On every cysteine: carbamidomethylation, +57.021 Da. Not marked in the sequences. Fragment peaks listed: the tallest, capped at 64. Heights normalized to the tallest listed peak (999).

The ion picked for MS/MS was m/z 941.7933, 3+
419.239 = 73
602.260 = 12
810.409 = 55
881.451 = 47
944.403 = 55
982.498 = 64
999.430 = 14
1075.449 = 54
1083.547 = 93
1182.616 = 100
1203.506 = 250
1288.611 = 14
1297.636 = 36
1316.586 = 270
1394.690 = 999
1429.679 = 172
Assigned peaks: y3+ +PFR = 419.239 | y6+ +YID = 810.409 | y7+ +A = 881.451 | y8+ +T = 982.498 | y9+ +T = 1083.547 | y10+ +V = 1182.616 | y11+ +D = 1297.636 | y12+ +P = 1394.690 | b9+ = 944.403 | b10+ +M = 1075.449 | b11+ +Q = 1203.506 | b11++ = 602.260 | b12+ +L = 1316.586 | b13+ +I = 1429.679
Ranking:
#1 GFASIHESDMQLIPDVTTAYIDPFR: 0.99
PTMs: none
Precursor error: -0.2 ppm
Matched intensity: 99%
Cleavages seen: 12 of 24
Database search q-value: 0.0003
Species: Clavibacter nebraskensis
Precursor neutral mass: 2822.358 Da

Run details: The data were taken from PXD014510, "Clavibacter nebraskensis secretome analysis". Sample species: Clavibacter nebraskensis NCPPB 2581. Conditions of this sample: material: bacterial secretome; strain: DOAB232 (weakly aggressive); medium: tomato xylem sap (non-host). The proteins had been digested by trypsin. Mass spectrometer used: Q Exactive.